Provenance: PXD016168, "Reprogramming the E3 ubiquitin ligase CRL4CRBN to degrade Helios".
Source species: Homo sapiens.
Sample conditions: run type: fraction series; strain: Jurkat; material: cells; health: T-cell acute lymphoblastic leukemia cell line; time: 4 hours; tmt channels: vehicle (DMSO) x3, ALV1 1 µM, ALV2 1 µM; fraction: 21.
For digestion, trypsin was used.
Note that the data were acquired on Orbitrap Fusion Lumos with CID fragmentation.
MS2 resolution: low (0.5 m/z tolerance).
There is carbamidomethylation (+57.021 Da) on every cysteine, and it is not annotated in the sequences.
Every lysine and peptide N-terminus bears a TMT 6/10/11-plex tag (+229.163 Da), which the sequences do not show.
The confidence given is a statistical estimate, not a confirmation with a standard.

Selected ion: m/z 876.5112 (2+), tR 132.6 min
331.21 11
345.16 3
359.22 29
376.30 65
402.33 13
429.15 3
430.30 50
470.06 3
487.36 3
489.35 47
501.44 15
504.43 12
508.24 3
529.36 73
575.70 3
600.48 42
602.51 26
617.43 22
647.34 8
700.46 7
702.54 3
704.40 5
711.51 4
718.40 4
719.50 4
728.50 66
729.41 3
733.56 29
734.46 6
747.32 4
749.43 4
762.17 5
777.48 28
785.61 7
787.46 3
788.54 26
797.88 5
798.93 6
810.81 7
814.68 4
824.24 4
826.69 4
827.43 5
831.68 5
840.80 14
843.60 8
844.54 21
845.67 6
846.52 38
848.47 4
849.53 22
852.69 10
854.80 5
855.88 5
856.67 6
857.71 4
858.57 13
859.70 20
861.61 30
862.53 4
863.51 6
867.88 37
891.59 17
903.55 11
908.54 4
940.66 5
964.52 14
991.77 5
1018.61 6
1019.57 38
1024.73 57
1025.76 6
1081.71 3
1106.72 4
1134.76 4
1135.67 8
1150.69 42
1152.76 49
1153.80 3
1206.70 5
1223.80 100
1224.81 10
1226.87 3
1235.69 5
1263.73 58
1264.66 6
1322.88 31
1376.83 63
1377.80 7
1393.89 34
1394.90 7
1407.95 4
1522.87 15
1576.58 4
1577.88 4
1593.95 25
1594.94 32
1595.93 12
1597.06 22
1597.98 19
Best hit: EAVAQYQMIIK, 0.99
Elemental formula: C74[13C]8H136N16[15N]2O21S; Calculated monoisotopic mass: 1751.0057 Da; Precursor mass error: +1.2 ppm; Backbone bonds with an ion: 10 of 10; Protein: Superkiller complex protein 3 (SKIC3, Q6PGP7); Organism: Homo sapiens; Residues the ladder does not order: none
Explained peaks: y1 = 376.30 | y2 = 489.35 | y3 = 602.51 | y4 = 733.56 | y5 = 861.61 | y6 = 1024.73 | y7 = 1152.76 | y8 = 1223.80 | y9 = 1322.88 | y10 = 1393.89 | b1 = 359.22 | b2 = 430.30 | b3 = 529.36 | b4 = 600.48 | b5 = 728.50 | b6 = 891.59 | b7 = 1019.57 | b8 = 1150.69 | b9 = 1263.73 | b10 = 1376.83 | y5-H2O = 843.60 | y5-NH3 = 844.54 | y7-H2O = 1134.76 | y7-NH3 = 1135.67 | y8-NH3 = 1206.70 | b5-NH3 = 711.51 | a1 = 331.21 | a2 = 402.33 | a3 = 501.44 | a5 = 700.46 | a6 = 863.51 | parent-H2O 2+ = 867.88 | b5 M+1 = 729.41 | y4 M+1 = 734.46 | y5-NH3 M+1 = 845.67 | y5 M+1 = 862.53 | y6 M+1 = 1025.76 | y7 M+1 = 1153.80 | y8 M+1 = 1224.81 | b9 M+1 = 1264.66 | b10 M+1 = 1377.80 | y10 M+1 = 1394.90